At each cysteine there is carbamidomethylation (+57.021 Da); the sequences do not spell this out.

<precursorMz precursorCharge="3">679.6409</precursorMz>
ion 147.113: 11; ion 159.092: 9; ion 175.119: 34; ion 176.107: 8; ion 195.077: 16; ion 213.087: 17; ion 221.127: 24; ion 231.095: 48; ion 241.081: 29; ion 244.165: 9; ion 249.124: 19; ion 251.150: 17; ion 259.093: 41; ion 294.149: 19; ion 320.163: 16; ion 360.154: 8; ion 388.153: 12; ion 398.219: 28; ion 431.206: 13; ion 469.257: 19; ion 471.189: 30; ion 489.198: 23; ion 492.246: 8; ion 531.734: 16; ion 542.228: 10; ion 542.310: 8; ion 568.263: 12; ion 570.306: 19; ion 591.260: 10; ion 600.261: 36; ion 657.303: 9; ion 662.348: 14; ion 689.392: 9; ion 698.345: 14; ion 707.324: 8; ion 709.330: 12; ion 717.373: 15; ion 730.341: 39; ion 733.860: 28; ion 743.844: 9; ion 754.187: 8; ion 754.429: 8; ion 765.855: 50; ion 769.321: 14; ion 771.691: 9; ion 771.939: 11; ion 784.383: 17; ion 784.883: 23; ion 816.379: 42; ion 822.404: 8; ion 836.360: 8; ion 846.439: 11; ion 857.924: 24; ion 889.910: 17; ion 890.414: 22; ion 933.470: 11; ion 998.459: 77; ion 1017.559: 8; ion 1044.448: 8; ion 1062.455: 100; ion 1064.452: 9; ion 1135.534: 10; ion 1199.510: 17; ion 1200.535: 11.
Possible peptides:
* EEFTAFLHPEEFEHM(ox)K	0.99
Modifications: oxidation on M15; Chemical formula: C93H129N21O29S; Calculated mass: 2035.8986 Da; Error: +1.1 ppm; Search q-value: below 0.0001; Protein: Reticulocalbin-1 (RCN1, Q15293); Position in protein: 189-204; Protein's organism: Homo sapiens; Residues whose order the peaks leave open: F6-L7, P9-E10, F12-E13
Fragment matches:
| m/z | ion |
|---|---|
| 147.113 | y1 |
| 221.127 | FT-CO internal |
| 231.095 | a2 |
| 241.081 | b2-H2O |
| 249.124 | FT internal |
| 251.150 | LH internal |
| 259.093 | b2 |
| 294.149 | y2 |
| 320.163 | FTA internal |
| 388.153 | b3-H2O |
| 398.219 | FLH internal |
| 431.206 | y3 |
| 469.257 | AFLH internal |
| 489.198 | b4-H2O |
| 531.734 | y8++ |
| 568.263 | y9-CH4SO++ |
| 591.260 | y9-H2O++ |
| 600.261 | y9++ |
| 707.324 | y5 |
| 730.341 | y11++ |
| 733.860 | y12-CH4SO++ |
| 765.855 | y12++ |
| 784.383 | y13-CH4SO++ |
| 784.883 | y13-CH4SO++ 13C |
| 816.379 | y13++ |
| 836.360 | y6 |
| 889.910 | y14++ |
| 890.414 | y14++ 13C |
| 998.459 | y8-CH4SO |
| 1044.448 | y8-H2O |
| 1062.455 | y8 |
| 1199.510 | y9 |

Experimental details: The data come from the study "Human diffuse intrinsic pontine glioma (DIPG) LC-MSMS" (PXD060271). The sample originates from Homo sapiens. Cleavage enzyme: trypsin. Recorded with HCD fragmentation (instrument: Q Exactive HF).